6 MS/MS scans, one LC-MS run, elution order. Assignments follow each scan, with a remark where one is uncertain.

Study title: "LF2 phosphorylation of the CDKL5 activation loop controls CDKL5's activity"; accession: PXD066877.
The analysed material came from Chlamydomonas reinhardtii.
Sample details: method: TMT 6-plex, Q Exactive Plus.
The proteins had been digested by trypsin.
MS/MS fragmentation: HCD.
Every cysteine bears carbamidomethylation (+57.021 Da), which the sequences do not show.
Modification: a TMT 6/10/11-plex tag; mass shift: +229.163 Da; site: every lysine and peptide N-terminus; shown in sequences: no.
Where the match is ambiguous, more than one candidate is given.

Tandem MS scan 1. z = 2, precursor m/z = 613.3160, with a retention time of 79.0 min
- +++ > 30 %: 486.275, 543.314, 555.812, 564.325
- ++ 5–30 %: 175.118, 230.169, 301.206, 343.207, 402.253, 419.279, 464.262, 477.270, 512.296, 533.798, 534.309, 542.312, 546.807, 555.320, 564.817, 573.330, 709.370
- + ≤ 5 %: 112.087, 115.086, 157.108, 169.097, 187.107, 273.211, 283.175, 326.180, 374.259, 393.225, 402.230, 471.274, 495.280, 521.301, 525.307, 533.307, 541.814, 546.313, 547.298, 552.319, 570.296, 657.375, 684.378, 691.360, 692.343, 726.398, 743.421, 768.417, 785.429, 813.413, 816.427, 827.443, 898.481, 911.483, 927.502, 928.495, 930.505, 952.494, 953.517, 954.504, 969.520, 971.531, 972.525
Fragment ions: prec-H3PO4^2 564.325 | intact tag 230.169 | b1 301.206 | y3 343.207 | b8-H3PO4^2 477.270 | y1 175.118 | b2 402.253 | b6-H3PO4^2 393.225 | b3-H3PO4 471.274 | y7-H3PO4 726.398 | a1 273.211 | imm(R-NH3) 112.087 | y3-NH3 326.180 | a2 374.259 | y1-H2O 157.108 | y6 657.375 | y8-H3PO4 827.443
Sequence: ATS[+79.9663]SARPAR [fairly high]; ATSS[+79.9663]ARPAR [very low]
Elemental formula: C44[13C]4H86N16[15N]O18P; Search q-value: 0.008; Source protein: Uncharacterized protein (CHLRE_12g484900v5, A0A2K3D1R4); Location: 226-234

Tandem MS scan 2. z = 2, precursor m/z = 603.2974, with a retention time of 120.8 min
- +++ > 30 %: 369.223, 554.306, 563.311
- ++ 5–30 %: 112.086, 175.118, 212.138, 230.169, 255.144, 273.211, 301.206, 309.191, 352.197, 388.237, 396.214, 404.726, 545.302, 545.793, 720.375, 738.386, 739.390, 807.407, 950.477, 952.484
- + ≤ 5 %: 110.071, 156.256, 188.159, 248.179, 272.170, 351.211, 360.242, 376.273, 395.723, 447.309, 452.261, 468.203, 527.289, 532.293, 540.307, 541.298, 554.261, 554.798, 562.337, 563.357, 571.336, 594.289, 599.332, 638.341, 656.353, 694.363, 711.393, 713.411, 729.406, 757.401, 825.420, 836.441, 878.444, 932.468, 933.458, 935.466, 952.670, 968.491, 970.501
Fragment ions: prec-H3PO4^2 554.306 | y3 369.223 | b6-H3PO4 739.390 | intact tag 230.169 | y1 175.118 | y3-NH3 352.197 | b2 388.237 | b1 301.206 | a1 273.211 | y7-H3PO4 720.375 | y2-NH3 255.144 | y8-H3PO4 807.407 | imm(R-NH3) 112.086 | b4 599.332 | y2 272.170 | y3-H2O 351.211 | prec-H2O^2 594.289 | b5 656.353 | a2 360.242 | b5-H2O 638.341 | y4-H3PO4 452.261 | a4 571.336 | b7-H3PO4 836.441
Sequence: ASPNGT[+79.9663]PPR [low]; AS[+79.9663]PNGTPPR [low]
Source protein: Cytoplasmic dynein 2 light intermediate chain 1 (D1BLIC, Q7XA07); Location: 411-419

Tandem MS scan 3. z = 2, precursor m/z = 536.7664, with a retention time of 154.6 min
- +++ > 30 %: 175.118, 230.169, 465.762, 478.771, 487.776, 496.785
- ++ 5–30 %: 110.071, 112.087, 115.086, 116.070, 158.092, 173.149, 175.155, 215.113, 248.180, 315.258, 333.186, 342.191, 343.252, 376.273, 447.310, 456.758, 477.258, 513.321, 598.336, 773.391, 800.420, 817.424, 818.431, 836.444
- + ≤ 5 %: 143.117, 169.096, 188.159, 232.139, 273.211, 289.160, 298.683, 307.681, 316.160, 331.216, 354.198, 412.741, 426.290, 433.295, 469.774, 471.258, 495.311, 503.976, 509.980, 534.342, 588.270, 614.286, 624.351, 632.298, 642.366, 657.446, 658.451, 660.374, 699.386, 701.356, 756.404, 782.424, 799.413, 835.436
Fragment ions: prec-H3PO4^2 487.776 | intact tag 230.169 | y1 175.118 | y3 333.186 | imm(R-NH3) 112.087 | y1-NH3 158.092 | b1 343.252 | b3-H3PO4 513.321 | b6-H3PO4 800.420 | a1 315.258 | y2-NH3 215.113 | y2 232.139 | b4-H3PO4 642.366 | b2-H3PO4 426.290 | y6-H3PO4 632.298 | y3-NH3 316.160
Sequence: LT[+79.9663]SETGR [medium]; LTS[+79.9663]ETGR [very low]
Source protein: Kinesin motor domain-containing protein (CHLRE_12g546100v5, A0A2K3D6I6); Location: 543-549

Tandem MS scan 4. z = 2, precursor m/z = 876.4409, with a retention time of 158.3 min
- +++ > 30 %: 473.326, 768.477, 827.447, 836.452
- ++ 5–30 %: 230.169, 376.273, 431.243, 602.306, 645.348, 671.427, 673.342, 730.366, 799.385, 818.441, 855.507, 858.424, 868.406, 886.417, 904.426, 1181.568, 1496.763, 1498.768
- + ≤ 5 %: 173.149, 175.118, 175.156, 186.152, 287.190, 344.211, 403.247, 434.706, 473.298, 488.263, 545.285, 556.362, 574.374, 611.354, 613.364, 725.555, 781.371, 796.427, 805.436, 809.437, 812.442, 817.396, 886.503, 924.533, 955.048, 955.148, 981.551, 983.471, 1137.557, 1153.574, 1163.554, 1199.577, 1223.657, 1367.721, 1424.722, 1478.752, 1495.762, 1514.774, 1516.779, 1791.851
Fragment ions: prec-H3PO4^2 827.447 | y2 473.326 | y5 768.477 | b10-H3PO4 886.417 | intact tag 230.169 | b9-H2O 799.385 | b7 673.342 | b8 730.366 | b13-H3PO4 1181.568 | y4 671.427 | y1 376.273 | b6 602.306 | a7 645.348 | b3 431.243 | b9 817.396 | b1 287.190 | y3 574.374 | b5 545.285 | y8-H3PO4 981.551 | b2 344.211 | b4 488.263 | a3 403.247 | y3-H2O 556.362 | y7-H3PO4 924.533 | b11-H3PO4 983.471 | y12-H3PO4 1223.657
Sequence: GGSGGGAGSS[+79.9663]PPTPK [low]; GGSGGGAGS[+79.9663]SPPTPK [low]

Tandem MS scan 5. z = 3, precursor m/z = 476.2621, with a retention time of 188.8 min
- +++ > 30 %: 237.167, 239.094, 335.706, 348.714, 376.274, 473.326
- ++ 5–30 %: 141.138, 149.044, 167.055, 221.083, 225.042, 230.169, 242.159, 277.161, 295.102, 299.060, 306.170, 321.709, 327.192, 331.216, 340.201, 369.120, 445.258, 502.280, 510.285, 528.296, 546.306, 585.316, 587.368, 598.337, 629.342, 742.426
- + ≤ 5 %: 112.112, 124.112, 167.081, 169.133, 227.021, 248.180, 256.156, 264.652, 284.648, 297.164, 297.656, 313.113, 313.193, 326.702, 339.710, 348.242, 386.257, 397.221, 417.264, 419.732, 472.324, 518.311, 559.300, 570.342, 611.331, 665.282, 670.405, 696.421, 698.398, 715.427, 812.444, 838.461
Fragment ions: y2 473.326 | y1 376.274 | y2^2 237.167 | b4-H3PO4 629.342 | intact tag 230.169 | b2 445.258 | b3-H2O 528.296 | b1 331.216 | y3 587.368 | b3 546.306 | b5-H3PO4 742.426 | y3-NH3 570.342 | a3 518.311 | a2 417.264
Sequence: TNTT[+79.9663]LNPK [fairly high]; TNT[+79.9663]TLNPK [very low]
Elemental formula: C53[13C]8H106N13[15N]2O21P; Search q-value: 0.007; Source protein: RIB72 protein (CHLRE_02g091700v5, Q8LKK4); Location: 334-341

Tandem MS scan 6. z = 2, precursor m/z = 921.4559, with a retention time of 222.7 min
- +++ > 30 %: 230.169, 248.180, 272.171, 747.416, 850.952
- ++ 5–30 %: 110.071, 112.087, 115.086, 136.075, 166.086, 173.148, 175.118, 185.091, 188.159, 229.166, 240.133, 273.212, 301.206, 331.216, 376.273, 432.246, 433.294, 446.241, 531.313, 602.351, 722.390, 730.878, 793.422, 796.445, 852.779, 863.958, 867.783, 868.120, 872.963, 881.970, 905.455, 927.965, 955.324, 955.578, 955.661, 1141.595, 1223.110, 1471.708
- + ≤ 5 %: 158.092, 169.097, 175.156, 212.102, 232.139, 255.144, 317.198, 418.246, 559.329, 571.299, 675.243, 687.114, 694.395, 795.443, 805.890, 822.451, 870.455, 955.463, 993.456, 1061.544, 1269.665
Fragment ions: intact tag 230.169 | y2 272.171 | b2 432.246 | y1 175.118 | b1 301.206 | b3 531.313 | imm(R-NH3) 112.087 | a1 273.212 | b7 905.455 | b4 602.351 | b9 1061.544 | y2-NH3 255.144 | y1-NH3 158.092
Sequence: AMVATSDGVVQTT[+79.9663]PR [fairly high]; AMVATSDGVVQT[+79.9663]TPR [very low]
Elemental formula: C71[13C]4H130N20[15N]O28PS; Source protein: Uncharacterized protein (CHLRE_03g159000v5, A0A2K3DW89); Location: 960-974